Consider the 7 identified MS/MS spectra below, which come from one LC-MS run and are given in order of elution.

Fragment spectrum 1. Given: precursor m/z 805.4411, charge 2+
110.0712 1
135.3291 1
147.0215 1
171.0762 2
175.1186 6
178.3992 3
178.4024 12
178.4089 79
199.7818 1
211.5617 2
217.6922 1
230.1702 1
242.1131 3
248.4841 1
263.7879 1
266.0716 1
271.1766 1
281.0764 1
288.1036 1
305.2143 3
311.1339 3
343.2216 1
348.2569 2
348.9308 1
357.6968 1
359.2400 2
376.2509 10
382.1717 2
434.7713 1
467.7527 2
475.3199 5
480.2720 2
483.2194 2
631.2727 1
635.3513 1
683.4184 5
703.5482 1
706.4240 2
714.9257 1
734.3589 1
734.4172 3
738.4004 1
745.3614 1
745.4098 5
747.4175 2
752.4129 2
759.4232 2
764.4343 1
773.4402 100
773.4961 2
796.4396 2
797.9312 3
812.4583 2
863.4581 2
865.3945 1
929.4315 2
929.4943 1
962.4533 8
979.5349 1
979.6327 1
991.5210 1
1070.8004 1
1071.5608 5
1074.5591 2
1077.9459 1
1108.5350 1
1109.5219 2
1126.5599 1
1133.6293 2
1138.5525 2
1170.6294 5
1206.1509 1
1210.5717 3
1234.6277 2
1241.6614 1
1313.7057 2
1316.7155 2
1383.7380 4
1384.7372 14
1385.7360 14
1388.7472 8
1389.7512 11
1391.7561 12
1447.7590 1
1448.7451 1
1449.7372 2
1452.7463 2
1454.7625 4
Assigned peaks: 175.1186 -> y1 +R, 359.2400 -> y3 +AL, 747.4175 -> y7, 1234.6277 -> y11, 376.2509 -> b1 +[+304.2071]-A, 475.3199 -> b2 +V, 635.3513 -> b3 +C[+57.0215], 734.4172 -> b4 +V, 863.4581 -> b5 +E, 991.5210 -> b7 +AG, 1138.5525 -> b8 +M[+15.9949], 271.1766 -> y2-NH3, 683.4184 -> y7-CH4SO, 812.4583 -> y8-CH4SO, 1071.5608 -> y10-CH4SO, 1170.6294 -> y11-CH4SO, 1074.5591 -> b8-CH4SO, 348.2569 -> a1, 706.4240 -> a4, 773.4402 -> p-CH4SO++, 796.4396 -> p-H2O++, 305.2143 -> intact tag
Putative peptide: [+304.2071]-AVC[+57.0215]VEAGM[+15.9949]IALR
ID confidence: 90%
Runners-up: n/a
Calculated mass: 1608.8652 Da
Organism: Homo sapiens

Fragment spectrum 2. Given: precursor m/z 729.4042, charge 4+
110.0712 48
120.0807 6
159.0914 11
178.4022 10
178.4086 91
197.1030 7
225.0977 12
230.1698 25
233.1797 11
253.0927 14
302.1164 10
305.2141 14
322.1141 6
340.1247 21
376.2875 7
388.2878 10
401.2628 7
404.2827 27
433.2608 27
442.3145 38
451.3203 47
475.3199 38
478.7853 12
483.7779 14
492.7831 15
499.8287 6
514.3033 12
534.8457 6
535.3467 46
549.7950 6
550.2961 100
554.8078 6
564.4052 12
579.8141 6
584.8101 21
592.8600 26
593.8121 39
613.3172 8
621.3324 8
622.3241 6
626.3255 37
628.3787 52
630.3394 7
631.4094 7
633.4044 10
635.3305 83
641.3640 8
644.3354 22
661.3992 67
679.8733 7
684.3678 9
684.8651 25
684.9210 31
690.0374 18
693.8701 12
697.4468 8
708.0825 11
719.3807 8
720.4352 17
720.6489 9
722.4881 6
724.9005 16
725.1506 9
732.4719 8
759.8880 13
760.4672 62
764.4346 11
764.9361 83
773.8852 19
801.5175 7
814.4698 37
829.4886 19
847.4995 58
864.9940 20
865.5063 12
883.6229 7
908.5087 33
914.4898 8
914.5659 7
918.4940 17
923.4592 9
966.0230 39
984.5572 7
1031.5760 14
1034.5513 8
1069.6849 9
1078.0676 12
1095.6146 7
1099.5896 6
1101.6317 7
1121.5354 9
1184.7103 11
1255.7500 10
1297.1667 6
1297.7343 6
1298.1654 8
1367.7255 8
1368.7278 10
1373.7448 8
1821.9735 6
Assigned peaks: 451.3203 -> y1 +K[+304.2071], 883.6229 -> y2 +K[+304.2071], 442.3145 -> y2++, 499.8287 -> y3++ +D, 1069.6849 -> y4 +A, 535.3467 -> y4++, 1184.7103 -> y5 +D, 592.8600 -> y5++, 1255.7500 -> y6 +A, 628.3787 -> y6++, 684.9210 -> y7++ +L, 764.9361 -> y8++ +C[+57.0215], 814.4698 -> y9++ +V, 864.9940 -> y10++ +T, 908.5087 -> y11++ +S, 966.0230 -> y12++ +D, 1034.5513 -> y13++ +H, 690.0374 -> y13+++, 1078.0676 -> y14++ +S, 404.2827 -> b1 +[+304.2071]-V, 475.3199 -> b2 +A, 661.3992 -> b3 +W, 760.4672 -> b4 +V, 847.4995 -> b5 +S, 984.5572 -> b6 +H, 492.7831 -> b6++, 1099.5896 -> b7 +D, 550.2961 -> b7++, 593.8121 -> b8++ +S, 644.3354 -> b9++ +T, 693.8701 -> b10++ +V, 773.8852 -> b11++ +C[+57.0215], 923.4592 -> b14++ +LAD, 829.4886 -> b5-H2O, 483.7779 -> b6-H2O++, 584.8101 -> b8-H2O++, 635.3305 -> b9-H2O++, 1368.7278 -> b10-H2O, 684.8651 -> b10-H2O++, 376.2875 -> a1, 633.4044 -> a3, 732.4719 -> a4, 724.9005 -> p-H2O++++, 725.1506 -> p-NH3++++, 197.1030 -> SH-CO internal, 225.0977 -> SH internal, 253.0927 -> HD internal, 322.1141 -> SHD-H2O internal, 340.1247 -> SHD internal, 110.0712 -> imm(H), 159.0914 -> imm(W), 305.2141 -> intact tag
Putative peptide: [+304.2071]-VAWVSHDSTVC[+57.0215]LADADK[+304.2071]K[+304.2071]
ID confidence: 99%
Runners-up: n/a
Calculated mass: 2913.5840 Da
Organism: Homo sapiens

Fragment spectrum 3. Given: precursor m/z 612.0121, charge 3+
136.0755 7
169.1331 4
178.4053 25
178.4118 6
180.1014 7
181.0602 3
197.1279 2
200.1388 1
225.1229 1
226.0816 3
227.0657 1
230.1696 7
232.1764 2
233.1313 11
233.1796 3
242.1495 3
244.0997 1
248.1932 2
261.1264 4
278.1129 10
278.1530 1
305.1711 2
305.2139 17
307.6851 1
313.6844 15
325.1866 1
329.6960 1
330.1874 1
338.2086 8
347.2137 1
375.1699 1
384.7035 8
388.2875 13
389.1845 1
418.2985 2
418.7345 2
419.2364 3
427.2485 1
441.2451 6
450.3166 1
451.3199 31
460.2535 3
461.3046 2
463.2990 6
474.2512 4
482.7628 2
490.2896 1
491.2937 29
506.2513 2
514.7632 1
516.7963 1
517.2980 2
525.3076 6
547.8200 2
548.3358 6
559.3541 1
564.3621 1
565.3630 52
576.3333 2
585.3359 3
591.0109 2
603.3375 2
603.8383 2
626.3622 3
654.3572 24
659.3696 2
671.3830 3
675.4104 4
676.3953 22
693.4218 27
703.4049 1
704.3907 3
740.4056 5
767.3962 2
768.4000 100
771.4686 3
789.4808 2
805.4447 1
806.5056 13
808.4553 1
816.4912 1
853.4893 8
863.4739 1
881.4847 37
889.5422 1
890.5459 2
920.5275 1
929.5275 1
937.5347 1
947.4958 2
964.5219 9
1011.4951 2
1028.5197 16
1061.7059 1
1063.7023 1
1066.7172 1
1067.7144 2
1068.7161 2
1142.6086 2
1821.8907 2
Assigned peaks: 451.3199 -> y1 +K[+304.2071], 565.3630 -> y2 +N, 693.4218 -> y3 +Q, 347.2137 -> y3++, 806.5056 -> y4 +I, 491.2937 -> b1 +[+304.2071]-W, 654.3572 -> b2 +Y, 768.4000 -> b3 +N, 881.4847 -> b4 +L, 1028.5197 -> b5 +M[+15.9949], 548.3358 -> y2-NH3, 675.4104 -> y3-H2O, 676.3953 -> y3-NH3, 789.4808 -> y4-NH3, 889.5422 -> y5-CH4SO, 525.3076 -> y6-NH3++, 863.4739 -> b4-H2O, 964.5219 -> b5-CH4SO, 1011.4951 -> b5-NH3, 463.2990 -> a1, 626.3622 -> a2, 740.4056 -> a3, 853.4893 -> a4, 233.1313 -> LM[+15.9949]-CO internal, 242.1495 -> IQ internal, 261.1264 -> LM[+15.9949] internal, 278.1129 -> YN internal, 375.1699 -> NLM[+15.9949] internal, 389.1845 -> M[+15.9949]IQ internal, 136.0755 -> imm(Y), 305.2139 -> intact tag
Putative peptide: [+304.2071]-WYNLM[+15.9949]IQNK[+304.2071]
ID confidence: 99%
Runners-up: n/a
Calculated mass: 1833.0104 Da
Organism: Homo sapiens

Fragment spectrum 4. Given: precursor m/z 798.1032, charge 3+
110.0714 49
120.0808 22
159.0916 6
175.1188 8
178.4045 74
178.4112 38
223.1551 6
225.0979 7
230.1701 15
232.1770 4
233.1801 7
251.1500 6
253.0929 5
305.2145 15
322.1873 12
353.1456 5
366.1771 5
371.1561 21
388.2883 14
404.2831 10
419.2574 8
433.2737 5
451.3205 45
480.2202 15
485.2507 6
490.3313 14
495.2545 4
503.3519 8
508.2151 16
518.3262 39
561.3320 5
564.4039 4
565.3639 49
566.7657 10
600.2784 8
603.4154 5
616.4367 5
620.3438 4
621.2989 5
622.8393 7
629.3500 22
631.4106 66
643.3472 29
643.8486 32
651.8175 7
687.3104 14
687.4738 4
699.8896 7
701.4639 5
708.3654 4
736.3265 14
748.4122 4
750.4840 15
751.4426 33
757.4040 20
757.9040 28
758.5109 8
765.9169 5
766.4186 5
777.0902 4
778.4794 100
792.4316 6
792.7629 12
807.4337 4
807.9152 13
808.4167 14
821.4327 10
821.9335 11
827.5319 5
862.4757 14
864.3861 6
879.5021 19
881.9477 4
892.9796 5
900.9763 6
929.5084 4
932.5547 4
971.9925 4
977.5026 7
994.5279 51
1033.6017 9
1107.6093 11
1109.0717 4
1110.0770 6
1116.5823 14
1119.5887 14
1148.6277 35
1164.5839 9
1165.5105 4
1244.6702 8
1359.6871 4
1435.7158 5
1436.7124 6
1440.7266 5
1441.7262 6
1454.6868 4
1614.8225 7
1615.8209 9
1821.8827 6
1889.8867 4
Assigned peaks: 451.3205 -> y1 +K[+304.2071], 565.3639 -> y2 +N, 751.4426 -> y3 +W, 879.5021 -> y4 +Q, 994.5279 -> y5 +D, 1107.6093 -> y6 +I, 1244.6702 -> y7 +H, 622.8393 -> y7++, 1359.6871 -> y8 +D, 1614.8225 -> y11 +PGT, 807.9152 -> y11++, 419.2574 -> b2 +[+304.2071]-GG, 518.3262 -> b3 +V, 631.4106 -> b4 +L, 778.4794 -> b5 +F, 932.5547 -> b7 +PG, 1033.6017 -> b8 +T, 1148.6277 -> b9 +D, 643.3472 -> b10++ +H, 699.8896 -> b11++ +I, 757.4040 -> b12++ +D, 821.4327 -> b13++ +Q, 862.4757 -> y4-NH3, 977.5026 -> y5-NH3, 490.3313 -> a3, 603.4154 -> a4, 750.4840 -> a5, 792.4316 -> p-NH3+++, 223.1551 -> HI-CO internal, 225.0979 -> DH-CO internal, 251.1500 -> HI internal, 253.0929 -> DH internal, 366.1771 -> DHI internal, 371.1561 -> PGTD internal, 508.2151 -> PGTDH internal, 621.2989 -> PGTDHI internal, 110.0714 -> imm(H), 120.0808 -> imm(F), 159.0916 -> imm(W), 305.2145 -> intact tag, 643.8486 -> b10++ M+1, 757.9040 -> b12++ M+1, 792.7629 -> p-NH3+++ M+1, 808.4167 -> y11++ M+1, 821.9335 -> b13++ M+1, 1615.8209 -> y11 M+1
Putative peptide: [+304.2071]-GGVLFPGTDHIDQWNK[+304.2071]
ID confidence: 99%
Runners-up: n/a
Calculated mass: 2391.2832 Da
Organism: Homo sapiens

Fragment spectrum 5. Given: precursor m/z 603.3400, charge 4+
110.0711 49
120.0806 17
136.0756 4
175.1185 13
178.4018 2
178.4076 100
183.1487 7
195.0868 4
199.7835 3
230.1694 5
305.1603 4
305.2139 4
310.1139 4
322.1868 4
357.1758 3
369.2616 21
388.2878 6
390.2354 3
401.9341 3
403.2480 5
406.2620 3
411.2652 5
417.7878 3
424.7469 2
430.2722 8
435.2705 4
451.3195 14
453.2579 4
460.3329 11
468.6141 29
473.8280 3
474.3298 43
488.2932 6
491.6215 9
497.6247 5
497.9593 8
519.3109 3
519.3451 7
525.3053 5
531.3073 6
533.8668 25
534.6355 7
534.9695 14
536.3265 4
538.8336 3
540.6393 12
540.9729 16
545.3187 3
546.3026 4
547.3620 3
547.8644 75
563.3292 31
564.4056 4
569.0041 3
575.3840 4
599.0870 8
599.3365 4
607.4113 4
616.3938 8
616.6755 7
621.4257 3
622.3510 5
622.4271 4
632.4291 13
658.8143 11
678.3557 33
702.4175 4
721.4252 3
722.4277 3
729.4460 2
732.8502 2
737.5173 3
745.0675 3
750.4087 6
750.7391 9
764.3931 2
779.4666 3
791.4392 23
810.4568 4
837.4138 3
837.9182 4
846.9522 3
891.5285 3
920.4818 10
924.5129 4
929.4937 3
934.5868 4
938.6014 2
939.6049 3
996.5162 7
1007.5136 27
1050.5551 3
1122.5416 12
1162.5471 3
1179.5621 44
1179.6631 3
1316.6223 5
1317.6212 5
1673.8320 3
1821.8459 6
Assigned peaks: 175.1185 -> y1 +R, 322.1868 -> y2 +F, 435.2705 -> y3 +L, 563.3292 -> y4 +Q, 678.3557 -> y5 +D, 791.4392 -> y6 +I, 920.4818 -> y7 +E, 1007.5136 -> y8 +S, 1122.5416 -> y9 +D, 1179.5621 -> y10 +G, 1316.6223 -> y11 +H, 658.8143 -> y11++, 1673.8320 -> y14 +PLF, 837.4138 -> y14++, 737.5173 -> b1 +[+304.2071]-K[+304.2071], 369.2616 -> b1++, 417.7878 -> b2++ +P, 474.3298 -> b3++ +L, 547.8644 -> b4++ +F, 616.3938 -> b5++ +H, 411.2652 -> b5+++, 430.2722 -> b6+++ +G, 702.4175 -> b7++ +D, 468.6141 -> b7+++, 497.6247 -> b8+++ +S, 810.4568 -> b9++ +E, 540.6393 -> b9+++, 924.5129 -> b11++ +ID, 616.6755 -> b11+++, 305.1603 -> y2-NH3, 545.3187 -> y4-H2O, 546.3026 -> y4-NH3, 599.0870 -> p-NH3++++, 195.0868 -> HG internal, 310.1139 -> HGD internal, 357.1758 -> IDQ internal, 110.0711 -> imm(H), 120.0806 -> imm(F), 305.2139 -> intact tag, 497.9593 -> b8+++ M+1, 540.9729 -> b9+++ M+1, 599.3365 -> p-NH3++++ M+1, 837.9182 -> y14++ M+1, 1317.6212 -> y11 M+1
Putative peptide: [+304.2071]-K[+304.2071]PLFHGDSEIDQLFR
ID confidence: 99%
Runners-up: n/a
Calculated mass: 2409.3302 Da
Organism: Homo sapiens

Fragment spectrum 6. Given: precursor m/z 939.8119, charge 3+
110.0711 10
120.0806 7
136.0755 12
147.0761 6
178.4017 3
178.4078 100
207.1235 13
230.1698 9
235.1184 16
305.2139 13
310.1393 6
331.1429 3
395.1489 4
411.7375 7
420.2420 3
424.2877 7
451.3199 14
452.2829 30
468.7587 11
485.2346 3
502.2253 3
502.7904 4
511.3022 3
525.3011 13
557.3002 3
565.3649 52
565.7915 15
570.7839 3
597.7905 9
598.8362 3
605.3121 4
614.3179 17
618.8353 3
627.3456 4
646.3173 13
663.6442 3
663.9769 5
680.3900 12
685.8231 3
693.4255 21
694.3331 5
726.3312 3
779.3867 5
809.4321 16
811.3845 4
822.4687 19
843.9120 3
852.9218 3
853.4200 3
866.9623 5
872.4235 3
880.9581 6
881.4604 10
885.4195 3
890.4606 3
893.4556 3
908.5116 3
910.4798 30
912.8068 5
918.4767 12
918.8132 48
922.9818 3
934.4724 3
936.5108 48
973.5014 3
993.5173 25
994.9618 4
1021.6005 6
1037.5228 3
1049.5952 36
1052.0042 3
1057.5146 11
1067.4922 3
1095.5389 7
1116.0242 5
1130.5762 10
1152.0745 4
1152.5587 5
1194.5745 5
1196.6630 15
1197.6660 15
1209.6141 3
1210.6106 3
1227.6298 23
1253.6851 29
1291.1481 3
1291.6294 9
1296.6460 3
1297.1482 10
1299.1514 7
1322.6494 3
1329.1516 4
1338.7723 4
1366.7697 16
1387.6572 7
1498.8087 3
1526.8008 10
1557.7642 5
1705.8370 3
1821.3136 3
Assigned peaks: 451.3199 -> y1 +K[+304.2071], 680.3900 -> y3 +DN, 809.4321 -> y4 +E, 910.4798 -> y5 +T, 1057.5146 -> y6 +M[+15.9949], 1194.5745 -> y7 +H, 597.7905 -> y7++, 1291.6294 -> y8 +P, 646.3173 -> y8++, 726.3312 -> y9++ +C[+57.0215], 811.3845 -> y11++ +GI, 452.2829 -> b1 +[+304.2071]-F, 565.3649 -> b2 +I, 693.4255 -> b3 +Q, 822.4687 -> b4 +E, 936.5108 -> b5 +N, 1049.5952 -> b6 +I, 1196.6630 -> b7 +F, 1253.6851 -> b8 +G, 1366.7697 -> b9 +I, 1526.8008 -> b10 +C[+57.0215], 880.9581 -> b12++ +PH, 893.4556 -> y5-NH3, 993.5173 -> y6-CH4SO, 1130.5762 -> y7-CH4SO, 565.7915 -> y7-CH4SO++, 1227.6298 -> y8-CH4SO, 614.3179 -> y8-CH4SO++, 1387.6572 -> y9-CH4SO, 694.3331 -> y9-CH4SO++, 1557.7642 -> y11-CH4SO, 779.3867 -> y11-CH4SO++, 424.2877 -> a1, 908.5116 -> a5, 1021.6005 -> a6, 1338.7723 -> a9, 1498.8087 -> a10, 918.4767 -> p-CH4SO+++, 207.1235 -> PH-CO internal, 235.1184 -> PH internal, 331.1429 -> GIC[+57.0215] internal, 395.1489 -> C[+57.0215]PH internal, 485.2346 -> IQEN internal, 110.0711 -> imm(H), 120.0806 -> imm(F), 305.2139 -> intact tag, 881.4604 -> b12++ M+1, 1197.6660 -> b7 M+1
Putative peptide: [+304.2071]-FIQENIFGIC[+57.0215]PHM[+15.9949]TEDNK[+304.2071]
ID confidence: 99%
Runners-up: n/a
Calculated mass: 2816.4123 Da
Organism: Homo sapiens

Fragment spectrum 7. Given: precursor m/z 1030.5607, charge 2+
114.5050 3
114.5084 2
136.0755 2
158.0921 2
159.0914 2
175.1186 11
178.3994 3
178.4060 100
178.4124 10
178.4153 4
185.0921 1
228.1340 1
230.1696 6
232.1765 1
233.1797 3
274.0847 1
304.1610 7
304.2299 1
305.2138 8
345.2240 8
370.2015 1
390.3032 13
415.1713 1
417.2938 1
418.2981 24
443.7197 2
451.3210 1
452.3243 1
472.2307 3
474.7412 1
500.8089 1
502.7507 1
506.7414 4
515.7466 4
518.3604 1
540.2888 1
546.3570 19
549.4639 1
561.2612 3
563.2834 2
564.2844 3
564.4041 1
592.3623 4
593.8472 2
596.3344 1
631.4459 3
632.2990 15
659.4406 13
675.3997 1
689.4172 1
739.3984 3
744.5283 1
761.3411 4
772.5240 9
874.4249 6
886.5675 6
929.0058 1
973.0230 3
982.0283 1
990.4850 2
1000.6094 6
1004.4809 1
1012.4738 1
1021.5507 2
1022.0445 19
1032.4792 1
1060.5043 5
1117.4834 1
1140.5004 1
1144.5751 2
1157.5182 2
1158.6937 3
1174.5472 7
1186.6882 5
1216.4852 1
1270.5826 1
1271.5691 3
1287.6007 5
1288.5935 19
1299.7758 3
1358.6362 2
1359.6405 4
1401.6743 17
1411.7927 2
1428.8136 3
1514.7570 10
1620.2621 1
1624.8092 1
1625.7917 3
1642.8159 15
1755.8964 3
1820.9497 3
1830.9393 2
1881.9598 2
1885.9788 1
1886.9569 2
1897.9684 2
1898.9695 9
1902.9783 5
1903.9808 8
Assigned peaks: 175.1186 -> y1 +R, 304.1610 -> y2 +E, 561.2612 -> y4 +QE, 632.2990 -> y5 +A, 761.3411 -> y6 +E, 874.4249 -> y7 +L, 1060.5043 -> y8 +W, 1174.5472 -> y9 +N, 1288.5935 -> y10 +N, 1401.6743 -> y11 +L, 1514.7570 -> y12 +I, 1642.8159 -> y13 +Q, 418.2981 -> b1 +[+304.2071]-I, 546.3570 -> b2 +Q, 659.4406 -> b3 +I, 772.5240 -> b4 +L, 886.5675 -> b5 +N, 1000.6094 -> b6 +N, 1186.6882 -> b7 +W, 1299.7758 -> b8 +L, 1428.8136 -> b9 +E, 1885.9788 -> b13, 158.0921 -> y1-NH3, 1157.5182 -> y9-NH3, 1270.5826 -> y10-H2O, 1271.5691 -> y10-NH3, 1624.8092 -> y13-H2O, 1625.7917 -> y13-NH3, 1411.7927 -> b9-NH3, 390.3032 -> a1, 518.3604 -> a2, 631.4459 -> a3, 744.5283 -> a4, 1158.6937 -> a7, 1021.5507 -> p-H2O++, 1022.0445 -> p-NH3++, 228.1340 -> LN internal, 415.1713 -> NNW internal, 159.0914 -> imm(W), 305.2138 -> intact tag
Putative peptide: [+304.2071]-IQILNNWLEAQEER
ID confidence: 99%
Runners-up: n/a
Calculated mass: 2059.1023 Da
Organism: Homo sapiens

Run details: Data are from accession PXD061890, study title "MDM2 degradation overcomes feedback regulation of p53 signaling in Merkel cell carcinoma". Source species: Homo sapiens. The study tests whether degrading MDM2 (KTX-049, KT-253) activates p53 more potently than inhibiting it (DS-3032) in Merkel cell carcinoma. In this dataset, virus-positive MCC cell lines MKL-1 and WaGa were treated in triplicate with DMSO, KTX-049 or DS-3032 for 1 or 24 h. Their proteomes were profiled by TMT multiplexing, with each run being one fraction of a cell-line plex. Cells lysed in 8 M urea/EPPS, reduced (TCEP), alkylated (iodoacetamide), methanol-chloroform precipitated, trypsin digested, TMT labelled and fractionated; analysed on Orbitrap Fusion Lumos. The digest was prepared with trypsin. MS2 spectra: HCD, acquired on Orbitrap Fusion Lumos.